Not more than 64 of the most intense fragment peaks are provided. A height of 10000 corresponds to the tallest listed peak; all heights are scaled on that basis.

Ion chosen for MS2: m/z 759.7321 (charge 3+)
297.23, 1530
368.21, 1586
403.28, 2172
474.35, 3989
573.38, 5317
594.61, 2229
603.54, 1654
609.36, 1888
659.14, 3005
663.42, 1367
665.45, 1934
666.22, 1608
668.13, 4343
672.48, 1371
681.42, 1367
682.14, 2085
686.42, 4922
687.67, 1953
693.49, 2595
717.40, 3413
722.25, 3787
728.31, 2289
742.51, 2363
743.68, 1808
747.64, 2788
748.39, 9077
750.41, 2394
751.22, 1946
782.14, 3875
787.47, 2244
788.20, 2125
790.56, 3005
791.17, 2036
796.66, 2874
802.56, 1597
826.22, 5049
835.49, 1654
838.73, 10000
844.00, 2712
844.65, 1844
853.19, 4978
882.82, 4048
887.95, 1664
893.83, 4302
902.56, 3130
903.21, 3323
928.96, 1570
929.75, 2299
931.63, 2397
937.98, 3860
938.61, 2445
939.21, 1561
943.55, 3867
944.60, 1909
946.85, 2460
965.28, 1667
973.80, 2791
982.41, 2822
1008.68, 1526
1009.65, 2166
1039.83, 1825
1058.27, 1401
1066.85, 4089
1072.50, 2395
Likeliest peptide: EANAQLAHLKEEGEALVAAANK (0.99)
Formula: C97H161N29O34
Theoretical neutral mass: 2276.1761 Da
Share of listed intensity explained: 42%
Backbone bonds with an ion: 13 of 21
Protein: ATP synthase subunit b (atpF, Q8A9U9)
Species: Bacteroides thetaiotaomicron
Precursor neutral mass: 2276.174 Da
Identified fragments: 297.23 is b3-H2O, 368.21 is b4-H2O, 403.28 is y4, 474.35 is y5, 573.38 is y6, 603.54 is b11^2, 609.36 is b6-H2O, 665.45 is y13^2, 668.13 is b12^2, 681.42 is b7-NH3, 686.42 is y7, 722.25 is y14^2, 790.56 is y15^2, 796.66 is b15^2, 826.22 is y16^2, 835.49 is b8, 853.19 is b16^2, 882.82 is y17^2, 902.56 is b17^2, 937.98 is b18^2, 943.55 is y10, 944.60 is y10 isotope, 946.85 is y18^2, 982.41 is y19^2, 1072.50 is y11

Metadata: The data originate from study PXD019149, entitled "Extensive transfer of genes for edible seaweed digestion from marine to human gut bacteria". The sample was obtained from Bacteroides thetaiotaomicron. Sample conditions: strain: 3731. The peptides result from digestion with trypsin. Mass spectrometer: LTQ Orbitrap Classic. Fragmentation method: CID. Expect fragment mass errors of up to 0.5 m/z.